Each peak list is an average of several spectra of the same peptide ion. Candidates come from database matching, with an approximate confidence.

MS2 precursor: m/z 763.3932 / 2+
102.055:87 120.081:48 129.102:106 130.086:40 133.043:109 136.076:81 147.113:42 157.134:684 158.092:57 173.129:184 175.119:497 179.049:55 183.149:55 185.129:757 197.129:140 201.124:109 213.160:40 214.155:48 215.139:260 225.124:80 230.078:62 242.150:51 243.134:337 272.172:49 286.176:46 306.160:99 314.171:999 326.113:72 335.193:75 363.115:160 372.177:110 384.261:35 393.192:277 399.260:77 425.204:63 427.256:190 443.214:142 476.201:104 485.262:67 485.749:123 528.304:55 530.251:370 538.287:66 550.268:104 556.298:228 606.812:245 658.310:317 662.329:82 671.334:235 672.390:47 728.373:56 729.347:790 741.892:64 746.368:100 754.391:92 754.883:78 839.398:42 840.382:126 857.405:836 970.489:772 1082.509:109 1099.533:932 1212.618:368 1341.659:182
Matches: {"ALEIELQAQHSMR": 0.99}
Formula: C64H108N20O21S
Theoretical neutral mass: 1524.7719 Da
Intensity explained: 84%
Fragment annotation:
| m/z | ion |
|---|---|
| 175.119 | y1 |
| 306.160 | y2 |
| 393.192 | y3 |
| 530.251 | y4 |
| 658.310 | y5 |
| 729.347 | y6 |
| 857.405 | y7 |
| 970.489 | y8 |
| 485.749 | y8 2+ |
| 1099.533 | y9 |
| 550.268 | y9 2+ |
| 1212.618 | y10 |
| 606.812 | y10 2+ |
| 1341.659 | y11 |
| 671.334 | y11 2+ |
| 185.129 | b2 |
| 314.171 | b3 |
| 427.256 | b4 |
| 556.298 | b5 |
| 158.092 | y1-NH3 |
| 839.398 | y7-H2O |
| 840.382 | y7-NH3 |
| 1082.509 | y9-NH3 |
| 662.329 | y11-H2O 2+ |
| 538.287 | b5-H2O |
| 157.134 | a2 |
| 286.176 | a3 |
| 399.260 | a4 |
| 528.304 | a5 |
| 754.391 | precursor-H2O 2+ |
| 754.883 | precursor-NH3 2+ |
| 214.155 | LQ-CO internal |
| 215.139 | LE-CO internal |
| 225.124 | LE-H2O internal |
| 242.150 | LQ internal |
| 243.134 | LE internal |
| 372.177 | EIE internal |
| 485.262 | LEIE internal |
| 102.055 | immonium E |

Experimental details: Source species: Homo sapiens. The technique used to fragment the peptides was HCD.